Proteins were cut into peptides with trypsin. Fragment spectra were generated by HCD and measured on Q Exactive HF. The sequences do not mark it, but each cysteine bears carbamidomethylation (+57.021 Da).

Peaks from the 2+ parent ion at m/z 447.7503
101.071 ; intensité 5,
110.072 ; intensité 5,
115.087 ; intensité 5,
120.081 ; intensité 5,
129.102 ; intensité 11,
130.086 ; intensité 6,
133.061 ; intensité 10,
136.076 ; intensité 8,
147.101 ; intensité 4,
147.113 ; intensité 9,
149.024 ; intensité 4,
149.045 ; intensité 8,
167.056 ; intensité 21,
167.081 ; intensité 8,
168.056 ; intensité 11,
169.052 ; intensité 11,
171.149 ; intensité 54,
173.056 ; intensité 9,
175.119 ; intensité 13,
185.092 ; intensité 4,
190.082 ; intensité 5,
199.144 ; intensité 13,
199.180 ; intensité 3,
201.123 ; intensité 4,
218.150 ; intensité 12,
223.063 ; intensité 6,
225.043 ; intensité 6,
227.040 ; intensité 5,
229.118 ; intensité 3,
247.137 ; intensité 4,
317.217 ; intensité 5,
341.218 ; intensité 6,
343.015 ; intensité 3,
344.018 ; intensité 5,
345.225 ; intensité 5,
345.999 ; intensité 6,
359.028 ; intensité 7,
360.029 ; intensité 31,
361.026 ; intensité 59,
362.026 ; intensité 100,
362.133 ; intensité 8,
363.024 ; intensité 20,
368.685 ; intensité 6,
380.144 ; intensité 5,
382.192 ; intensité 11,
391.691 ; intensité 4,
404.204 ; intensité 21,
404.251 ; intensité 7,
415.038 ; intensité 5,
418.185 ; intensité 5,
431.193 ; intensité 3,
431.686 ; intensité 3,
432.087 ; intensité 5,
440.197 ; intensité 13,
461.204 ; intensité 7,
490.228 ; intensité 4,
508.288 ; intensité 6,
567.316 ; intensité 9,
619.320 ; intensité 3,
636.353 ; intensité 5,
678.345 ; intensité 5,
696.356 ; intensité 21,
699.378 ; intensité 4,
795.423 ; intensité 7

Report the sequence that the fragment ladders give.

The precursor at m/z 447.7503 with charge 2+ has a neutral mass of 893.486 Da.

y ladder (C-terminus first), start = water + proton (19.018):
y1 147.113: +128.095 = K
y2 218.150: +71.037 = A
y3 317.217: +99.067 = V
y4 404.251: +87.034 = S
y5 567.316: +163.065 = Y
y6 696.356: +129.040 = E
y7 795.423: +99.067 = V
Remainder from the last y ion to MH+: 99.07 = V

VVEYSVAK is the matched peptide, and its calculated mass is 893.486 Da.

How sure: 99%
Matched peaks: y1-H2O 129.102; y1-NH3 130.086; imm(Y) 136.076; y1 147.113; a2 171.149; b2 199.144; y2-NH3 201.123; y2 218.150; y3 317.217; int(EYS-H2O) 362.133; int(EYS) 380.144; y4 404.251; y5 567.316; y6-H2O 678.345; y6 696.356; y7 795.423